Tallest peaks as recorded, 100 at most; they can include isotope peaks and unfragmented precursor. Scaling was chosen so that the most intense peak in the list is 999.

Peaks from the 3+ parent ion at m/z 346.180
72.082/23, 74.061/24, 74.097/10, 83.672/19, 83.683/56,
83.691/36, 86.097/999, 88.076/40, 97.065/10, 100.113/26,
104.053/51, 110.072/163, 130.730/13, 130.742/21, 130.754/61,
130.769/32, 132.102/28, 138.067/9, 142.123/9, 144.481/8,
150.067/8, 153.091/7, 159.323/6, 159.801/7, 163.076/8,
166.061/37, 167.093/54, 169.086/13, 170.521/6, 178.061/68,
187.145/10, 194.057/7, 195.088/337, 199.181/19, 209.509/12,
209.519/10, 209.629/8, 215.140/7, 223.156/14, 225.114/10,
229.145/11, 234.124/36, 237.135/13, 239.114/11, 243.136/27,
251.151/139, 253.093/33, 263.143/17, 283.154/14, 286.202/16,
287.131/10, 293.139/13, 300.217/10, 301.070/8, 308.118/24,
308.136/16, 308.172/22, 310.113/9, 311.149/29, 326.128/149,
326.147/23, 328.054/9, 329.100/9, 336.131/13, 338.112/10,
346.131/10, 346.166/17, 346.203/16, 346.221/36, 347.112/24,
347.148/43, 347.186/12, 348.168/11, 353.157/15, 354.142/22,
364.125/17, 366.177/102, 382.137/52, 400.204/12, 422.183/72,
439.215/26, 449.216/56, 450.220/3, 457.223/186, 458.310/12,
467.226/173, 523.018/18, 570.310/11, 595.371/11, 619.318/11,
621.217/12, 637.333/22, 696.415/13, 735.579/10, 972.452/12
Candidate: IHDTLGHML
Chance of being right: 99%
Calculated mass: 1035.5172 Da; Matched intensity: 68%; Cleavages seen: 7 of 8; Protein match: HEAT repeat-containing protein 5B (HEATR5B, Q9P2D3)
Annotation: 86.097: imm(L/I), 195.088: int(GH), 457.223: y4+, 467.226: b4+, 110.072: imm(H), 326.128: int(GHM), 251.151: b2+, 366.177: b3+, 449.216: b4-H2O+, 167.093: int(GH-CO), 104.053: imm(M), 253.093: int(HD), 132.102: y1+, 439.215: y4-H2O+, 74.061: imm(T), 637.333: b6+, 308.172: int(LGH), 354.142: int(HDT), 263.143: y2+, 223.156: a2+, 336.131: int(HDT-H2O), 400.204: y3+, 570.310: y5+, 619.318: b6-H2O+, 348.168: b3-H2O+, 225.114: b4-H2O++, 187.145: int(TL-CO), 215.140: int(TL), 450.220: b4-H2O+ iso1

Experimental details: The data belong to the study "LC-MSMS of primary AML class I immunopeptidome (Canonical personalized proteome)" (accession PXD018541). Source species: Homo sapiens. Experimental condition: material: leukemic blasts; clinical group: acute myeloid leukemia; extract: MHC class I peptides. No enzymatic digestion preceded the measurement of these peptides. For these measurements the instrument was Q Exactive HF.